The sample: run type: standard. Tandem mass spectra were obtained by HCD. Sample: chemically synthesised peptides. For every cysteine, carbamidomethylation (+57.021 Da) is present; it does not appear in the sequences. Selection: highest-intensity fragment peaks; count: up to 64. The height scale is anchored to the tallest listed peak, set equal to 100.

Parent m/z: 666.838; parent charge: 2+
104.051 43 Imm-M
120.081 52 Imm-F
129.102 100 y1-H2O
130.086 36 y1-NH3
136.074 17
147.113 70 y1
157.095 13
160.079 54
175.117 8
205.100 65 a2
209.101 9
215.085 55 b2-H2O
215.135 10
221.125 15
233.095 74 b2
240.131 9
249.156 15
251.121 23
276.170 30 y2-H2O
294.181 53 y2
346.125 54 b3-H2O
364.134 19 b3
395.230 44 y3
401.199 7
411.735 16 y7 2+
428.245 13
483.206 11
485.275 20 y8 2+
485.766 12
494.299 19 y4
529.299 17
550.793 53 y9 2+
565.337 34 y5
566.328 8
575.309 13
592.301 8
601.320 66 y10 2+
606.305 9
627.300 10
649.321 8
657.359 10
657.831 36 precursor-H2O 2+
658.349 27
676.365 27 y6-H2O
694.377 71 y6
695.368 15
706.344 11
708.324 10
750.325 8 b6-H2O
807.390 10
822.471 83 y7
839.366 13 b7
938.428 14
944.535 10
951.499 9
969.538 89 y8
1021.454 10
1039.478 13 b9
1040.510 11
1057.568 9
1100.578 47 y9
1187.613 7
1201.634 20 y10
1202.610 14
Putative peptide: MTMFKEAVTFK [0.99]
Modifications: none; Molecular formula: C61H97N13O16S2; Explained intensity: 74%; Backbone bonds with an ion: 10 of 10; Measured neutral mass: 1331.661 Da; Order taken from the database: none